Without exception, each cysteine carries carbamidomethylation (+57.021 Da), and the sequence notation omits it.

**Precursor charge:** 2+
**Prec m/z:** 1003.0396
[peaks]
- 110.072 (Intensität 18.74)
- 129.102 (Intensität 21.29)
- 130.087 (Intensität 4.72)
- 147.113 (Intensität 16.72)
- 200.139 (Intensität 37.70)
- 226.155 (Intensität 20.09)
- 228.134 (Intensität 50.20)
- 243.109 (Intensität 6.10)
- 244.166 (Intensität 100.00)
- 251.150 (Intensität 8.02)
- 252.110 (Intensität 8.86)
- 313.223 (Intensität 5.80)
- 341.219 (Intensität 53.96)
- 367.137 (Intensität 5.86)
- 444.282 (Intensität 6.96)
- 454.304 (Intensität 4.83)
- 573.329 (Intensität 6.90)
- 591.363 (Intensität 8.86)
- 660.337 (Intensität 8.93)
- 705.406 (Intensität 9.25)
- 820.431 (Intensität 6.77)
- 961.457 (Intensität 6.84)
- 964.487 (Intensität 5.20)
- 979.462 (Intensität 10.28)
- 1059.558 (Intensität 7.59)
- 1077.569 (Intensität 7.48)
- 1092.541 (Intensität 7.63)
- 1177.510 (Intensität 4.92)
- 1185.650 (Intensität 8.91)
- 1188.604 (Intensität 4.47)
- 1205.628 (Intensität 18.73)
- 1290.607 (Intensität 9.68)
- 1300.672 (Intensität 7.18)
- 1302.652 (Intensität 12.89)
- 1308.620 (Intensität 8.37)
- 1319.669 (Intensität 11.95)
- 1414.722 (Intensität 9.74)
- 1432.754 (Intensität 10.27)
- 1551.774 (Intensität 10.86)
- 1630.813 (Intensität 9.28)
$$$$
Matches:
1) NLIIHNN[+0.9840]GSIQNIESIPK [0.99]
Chemical formula: C87H145N25O29 | Theoretical neutral mass: 2004.0640 Da | Precursor error: +0.3 ppm | Intensity explained: 92% | Neutral mass: 2004.065 Da
What each peak is:
110.07  H immonium
129.10  y1-H2O
130.09  y1-NH3
147.11  y1
200.14  a2
226.16  y2-H2O
228.13  b2
243.11  int(QN)
244.17  y2
251.15  int(IH)
252.11  int(HN)
313.22  a3
341.22  b3
367.14  int(HNN[+0.9840])
444.28  y4
454.30  b4
573.33  y5
591.36  b5
660.34  b12 2+
705.41  b6
820.43  b7
964.49  b9
1059.56  b10-H2O
1077.57  b10
1185.65  y11
1188.60  b11-NH3
1205.63  b11
1300.67  y12
1302.65  b12-NH3
1319.67  b12
1414.72  y13
1432.75  b13
1551.77  y14
1630.81  b15-H2O

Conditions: Organisms in this study: Spodoptera frugiperda and Trichoplusia ni. The sample: strain: Sf21; material: cells; extract: tryptic peptides, high pH reversed-phase prefractionated; method: MaxQuant Andromeda peak list, HCD FTMS. Proteins were cut into peptides with trypsin. Processing: isotope clusters collapsed and converted to charge 1; other peaks left as measured.